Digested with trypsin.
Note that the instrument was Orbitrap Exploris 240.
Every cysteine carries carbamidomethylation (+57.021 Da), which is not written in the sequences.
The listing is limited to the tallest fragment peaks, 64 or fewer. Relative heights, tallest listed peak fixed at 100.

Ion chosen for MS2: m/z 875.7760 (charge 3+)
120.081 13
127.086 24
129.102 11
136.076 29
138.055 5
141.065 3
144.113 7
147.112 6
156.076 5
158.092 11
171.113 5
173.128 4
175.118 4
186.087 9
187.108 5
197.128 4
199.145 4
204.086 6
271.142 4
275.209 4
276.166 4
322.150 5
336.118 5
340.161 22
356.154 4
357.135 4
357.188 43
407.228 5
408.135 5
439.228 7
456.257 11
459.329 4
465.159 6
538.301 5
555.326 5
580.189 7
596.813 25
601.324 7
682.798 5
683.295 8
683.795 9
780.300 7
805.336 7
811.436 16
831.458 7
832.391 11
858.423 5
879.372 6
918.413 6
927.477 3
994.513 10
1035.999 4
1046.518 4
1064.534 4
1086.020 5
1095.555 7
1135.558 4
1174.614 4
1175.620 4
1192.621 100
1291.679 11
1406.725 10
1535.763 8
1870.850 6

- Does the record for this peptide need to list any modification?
  Yes, modified as follows: carbamylation on K3.

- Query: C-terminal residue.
  The residue is lysine (K).

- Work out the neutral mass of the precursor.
  Using (m/z − 1.00728) × 3, the mass is 2624.306 Da.

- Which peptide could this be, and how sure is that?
  NAK[+43.0058]VVSIDGYEDVPTYNEEALKK
ID confidence: fairly high
Next best: none found

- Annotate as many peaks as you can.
  * 129.102 = y1-18
* 136.076 = imm. Y
* 147.112 = y1
* 158.092 = a2
* 186.087 = b2
* 187.108 = int(VS)
* 197.128 = int(VP)
* 199.145 = int(VV)
* 275.209 = y2
* 336.118 = int(DGY)
* 340.161 = b3-17
* 357.188 = b3
* 407.228 = y7-18^2+
* 439.228 = b4-17
* 456.257 = b4
* 459.329 = y4
* 465.159 = int(DGYE)
* 538.301 = b5-17
* 555.326 = b5
* 596.813 = y10^2+
* 831.458 = y7
* 927.477 = b9
* 994.513 = y8
* 1035.999 = y18^2+
* 1095.555 = y9
* 1174.614 = y10-18
* 1175.620 = y10-18 M+1
* 1192.621 = y10
* 1291.679 = y11
* 1406.725 = y12
* 1535.763 = y13
* 1870.850 = y16

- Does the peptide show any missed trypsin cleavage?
  Count: 1. Location: after K22.

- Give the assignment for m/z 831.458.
  m/z 831.458 represents y7, namely the last 7 residues (NEEALKK), charge 1+.

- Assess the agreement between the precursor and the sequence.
  That is an error of +3.5 ppm, since the calculated m/z is 875.7729.